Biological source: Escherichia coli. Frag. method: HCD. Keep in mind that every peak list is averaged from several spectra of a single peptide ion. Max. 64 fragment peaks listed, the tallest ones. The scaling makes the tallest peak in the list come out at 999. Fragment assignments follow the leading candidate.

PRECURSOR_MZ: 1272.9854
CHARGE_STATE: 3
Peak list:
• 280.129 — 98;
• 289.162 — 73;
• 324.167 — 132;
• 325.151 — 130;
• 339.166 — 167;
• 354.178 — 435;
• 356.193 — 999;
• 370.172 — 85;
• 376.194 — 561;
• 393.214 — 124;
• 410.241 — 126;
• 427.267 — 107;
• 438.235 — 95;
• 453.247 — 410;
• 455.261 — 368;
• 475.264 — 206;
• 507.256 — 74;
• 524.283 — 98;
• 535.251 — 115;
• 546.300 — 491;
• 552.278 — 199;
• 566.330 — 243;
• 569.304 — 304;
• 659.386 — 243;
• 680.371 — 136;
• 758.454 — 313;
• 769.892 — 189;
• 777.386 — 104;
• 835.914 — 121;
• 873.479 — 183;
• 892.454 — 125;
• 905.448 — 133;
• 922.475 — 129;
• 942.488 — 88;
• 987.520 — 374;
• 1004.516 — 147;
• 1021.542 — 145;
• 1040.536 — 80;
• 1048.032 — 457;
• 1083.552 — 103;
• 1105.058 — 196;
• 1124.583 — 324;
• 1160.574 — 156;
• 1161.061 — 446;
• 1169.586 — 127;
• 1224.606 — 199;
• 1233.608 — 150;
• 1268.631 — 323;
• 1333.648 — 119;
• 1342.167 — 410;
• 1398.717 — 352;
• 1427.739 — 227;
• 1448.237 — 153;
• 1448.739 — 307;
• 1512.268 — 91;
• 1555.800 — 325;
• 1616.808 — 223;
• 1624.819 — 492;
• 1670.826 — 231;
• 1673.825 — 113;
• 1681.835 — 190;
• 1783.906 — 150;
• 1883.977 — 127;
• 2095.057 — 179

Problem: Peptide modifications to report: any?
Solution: No, none to report.

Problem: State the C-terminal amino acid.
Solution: R = arginine.

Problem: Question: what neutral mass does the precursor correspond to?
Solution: 3815.934 Da. Working: subtract the proton mass 1.00728 from the m/z, then multiply by 3.

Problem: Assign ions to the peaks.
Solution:
289.162: y2
339.166: b3-NH3
354.178: int PQQ
356.193: b3
376.194: y3
427.267: a4
438.235: b4-NH3
453.247: int PQQV
455.261: b4
475.264: y4
546.300: y5
552.278: b5-NH3
566.330: int PQQVI
569.304: b5
659.386: y6
758.454: y7
769.892: y14-NH3²⁺
777.386: b7-NH3
835.914: y15²⁺
873.479: y8
892.454: y16²⁺
905.448: b8-NH3
922.475: b8
987.520: y9
1004.516: b9-NH3
1021.542: b9
1048.032: y19²⁺
1105.058: y20²⁺
1124.583: y10
1160.574: y21-NH3²⁺
1224.606: y22-NH3²⁺
1268.631: y23²⁺
1333.648: y24-NH3²⁺
1342.167: y24²⁺
1398.717: y25²⁺
1427.739: y13
1448.237: y26²⁺
1448.739: y26²⁺ iso1
1512.268: y27²⁺
1555.800: y14
1624.819: y29²⁺
1670.826: y15
1681.835: y30²⁺
1783.906: y16
2095.057: y19

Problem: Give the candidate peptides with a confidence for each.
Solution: LNQVNPQQVIFAQQNPDVIDQGVFHNDVIAVSNR
ID confidence: very strong
Next best: none